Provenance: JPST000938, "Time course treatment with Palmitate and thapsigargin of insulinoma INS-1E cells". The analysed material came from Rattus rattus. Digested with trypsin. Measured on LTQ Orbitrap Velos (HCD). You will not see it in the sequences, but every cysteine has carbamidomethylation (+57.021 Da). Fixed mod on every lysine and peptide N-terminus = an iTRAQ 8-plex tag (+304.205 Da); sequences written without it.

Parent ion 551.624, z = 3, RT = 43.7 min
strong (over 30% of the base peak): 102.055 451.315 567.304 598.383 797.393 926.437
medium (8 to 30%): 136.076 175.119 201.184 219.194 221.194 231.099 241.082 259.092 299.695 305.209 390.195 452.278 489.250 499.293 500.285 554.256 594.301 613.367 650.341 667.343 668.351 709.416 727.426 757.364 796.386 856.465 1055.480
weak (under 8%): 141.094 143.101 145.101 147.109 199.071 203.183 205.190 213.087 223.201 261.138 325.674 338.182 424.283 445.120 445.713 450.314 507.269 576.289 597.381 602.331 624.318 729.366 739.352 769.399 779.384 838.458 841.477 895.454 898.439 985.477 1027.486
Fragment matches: 102.055 (imm. E); 213.087 (TE-H2O internal); 231.099 (TE internal); 241.082 (EE-H2O internal); 259.092 (EE internal); 299.695 (y(2)++); 305.209 (cleaved tag); 424.283 (a(1)); 451.315 (y(1)); 452.278 (b(1)); 567.304 (b(2)); 598.383 (y(2)); 650.341 (b(3)-H2O); 668.351 (b(3)); 709.416 (y(3)-H2O); 727.426 (y(3)); 769.399 (a(4)); 779.384 (b(4)-H2O); 797.393 (b(4)); 838.458 (y(4)-H2O); 856.465 (y(4)); 898.439 (a(5)); 926.437 (b(5)); 1027.486 (a(6)); 1055.480 (b(6))
First choice: FDTEEEFK (almost certain, 99%)
Modifications: only the fixed ones | Chemical formula: C61[13C]14H113N15[15N]2O24 | Calculated mass: 1651.8555 Da | Matched intensity: 67% | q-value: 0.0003 | Protein: Arginine--tRNA ligase, cytoplasmic (Rars1, P40329) | Residues: 280-287 | Measured neutral mass: 1651.850 Da | Residues whose order the peaks leave open: none